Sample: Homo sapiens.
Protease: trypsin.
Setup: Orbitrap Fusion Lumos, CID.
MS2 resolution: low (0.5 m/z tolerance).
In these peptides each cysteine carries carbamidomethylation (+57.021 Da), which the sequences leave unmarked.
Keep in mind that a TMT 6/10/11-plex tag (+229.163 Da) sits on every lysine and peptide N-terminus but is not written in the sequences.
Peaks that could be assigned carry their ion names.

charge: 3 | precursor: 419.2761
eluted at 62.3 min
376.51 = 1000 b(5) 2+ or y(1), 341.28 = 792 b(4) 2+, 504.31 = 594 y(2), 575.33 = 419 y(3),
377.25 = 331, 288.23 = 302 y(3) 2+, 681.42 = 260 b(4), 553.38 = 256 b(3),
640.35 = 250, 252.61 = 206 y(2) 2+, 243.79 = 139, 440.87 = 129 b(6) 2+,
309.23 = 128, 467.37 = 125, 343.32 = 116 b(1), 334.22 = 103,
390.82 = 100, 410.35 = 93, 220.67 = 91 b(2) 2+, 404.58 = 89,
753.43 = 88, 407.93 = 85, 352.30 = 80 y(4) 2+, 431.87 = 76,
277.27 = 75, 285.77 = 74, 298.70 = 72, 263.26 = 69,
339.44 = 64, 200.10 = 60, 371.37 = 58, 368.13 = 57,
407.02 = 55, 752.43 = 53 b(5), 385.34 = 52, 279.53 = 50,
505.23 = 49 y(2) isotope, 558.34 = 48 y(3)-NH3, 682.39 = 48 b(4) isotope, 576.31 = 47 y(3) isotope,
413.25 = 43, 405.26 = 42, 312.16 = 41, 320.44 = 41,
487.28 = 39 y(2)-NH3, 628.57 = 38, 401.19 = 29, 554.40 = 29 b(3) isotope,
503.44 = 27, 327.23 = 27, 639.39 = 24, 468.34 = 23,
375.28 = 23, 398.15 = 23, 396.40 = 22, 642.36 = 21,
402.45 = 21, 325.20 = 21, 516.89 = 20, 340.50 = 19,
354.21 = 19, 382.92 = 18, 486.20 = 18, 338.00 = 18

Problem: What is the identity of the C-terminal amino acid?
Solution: Lysine (K).

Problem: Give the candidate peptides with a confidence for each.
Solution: IPLQAQK
Probability correct: 99%
Lower-ranked matches: none